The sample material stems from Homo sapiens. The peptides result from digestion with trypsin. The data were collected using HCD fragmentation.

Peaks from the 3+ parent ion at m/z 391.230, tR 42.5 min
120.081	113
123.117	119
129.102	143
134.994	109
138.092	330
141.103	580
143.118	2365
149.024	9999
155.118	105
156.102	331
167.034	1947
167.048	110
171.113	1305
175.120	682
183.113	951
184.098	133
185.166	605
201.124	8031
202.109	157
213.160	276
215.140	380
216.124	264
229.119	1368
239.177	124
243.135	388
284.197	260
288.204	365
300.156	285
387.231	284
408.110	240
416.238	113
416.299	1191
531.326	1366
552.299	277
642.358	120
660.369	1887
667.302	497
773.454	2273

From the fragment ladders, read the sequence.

Since the precursor at m/z 391.230 has charge 3+, its neutral mass is 1170.668 Da.

The y-ion series, read from the C-terminus, with a start of 19.018 (water plus a proton):
y1 175.120: +156.102 = R
y2 288.204: +113.084 = L/I
y3 416.299: +128.095 = K
y4 531.326: +115.027 = D
y5 660.369: +129.043 = perhaps E
y6 773.454: +113.085 = L/I
MH+ minus the last y ion: 398.22 = a gap that this step does not resolve

The b series goes from the N-terminus, and its starting value is a proton (1.007):
b2 229.119: +228.112 = perhaps D + L/I, or E + V, or M + P (order unknown)
b3 300.156: +71.037 = A

b 300.156 plus y 773.454 differs from the neutral mass plus two protons by 99.07 = V

So far the sequence reads [gap 228.112]AVL[gap 129.043]DKLR, with masses in place of the unread parts. I and L are not distinguished.

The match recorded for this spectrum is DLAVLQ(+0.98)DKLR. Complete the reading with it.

DL weighs 228.111, for the gap of 228.112.
Q(+0.98) weighs 129.043, for the gap of 129.043.
Calculated mass 1170.661 Da; observed 1170.668 Da.

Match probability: 99%
Peaks accounted for:
y1: 175.120
y2: 288.204
y3: 416.299
y4: 531.326
y5: 660.369
y6: 773.454
y6^2+: 387.231
b2: 229.119
b3: 300.156
y5-H2O: 642.358
a2: 201.124
int AV-CO: 143.118
int AV: 171.113
int VL-CO: 185.166
int VL: 213.160
int LQ(+0.98)-CO: 215.140
int LQ(+0.98): 243.135
int LAV: 284.197